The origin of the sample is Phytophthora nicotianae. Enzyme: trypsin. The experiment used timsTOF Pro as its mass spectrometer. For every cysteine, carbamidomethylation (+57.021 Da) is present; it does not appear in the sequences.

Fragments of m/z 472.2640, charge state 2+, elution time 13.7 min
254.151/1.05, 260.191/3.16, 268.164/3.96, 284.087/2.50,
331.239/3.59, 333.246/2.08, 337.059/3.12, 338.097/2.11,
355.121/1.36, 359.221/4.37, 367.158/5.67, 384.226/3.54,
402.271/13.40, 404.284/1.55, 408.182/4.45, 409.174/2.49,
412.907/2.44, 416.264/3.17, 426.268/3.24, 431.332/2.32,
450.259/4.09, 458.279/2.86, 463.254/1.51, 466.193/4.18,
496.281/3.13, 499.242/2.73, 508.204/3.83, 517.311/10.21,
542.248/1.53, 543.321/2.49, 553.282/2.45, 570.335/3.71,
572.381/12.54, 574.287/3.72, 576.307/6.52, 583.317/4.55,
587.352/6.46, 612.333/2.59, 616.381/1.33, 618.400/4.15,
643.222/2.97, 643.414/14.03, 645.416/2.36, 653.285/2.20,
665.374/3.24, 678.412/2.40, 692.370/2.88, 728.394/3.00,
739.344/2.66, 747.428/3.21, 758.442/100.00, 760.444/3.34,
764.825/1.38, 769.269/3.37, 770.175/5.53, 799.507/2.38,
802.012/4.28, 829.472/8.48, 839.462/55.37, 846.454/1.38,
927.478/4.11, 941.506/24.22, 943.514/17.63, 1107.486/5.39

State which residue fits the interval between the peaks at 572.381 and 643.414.
Spacing 71.033 -> alanine (A), residue mass 71.037.

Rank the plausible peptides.
NADAVAAAIK
Match confidence: 0.99

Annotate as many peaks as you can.
b3-NH3 at 284.087, y3 at 331.239, b4-NH3 at 355.121, y4 at 402.271, precursor-H2O 2+ at 463.254, b6 at 542.248, y6 at 572.381, y7 at 643.414, y8 at 758.442, y9 at 829.472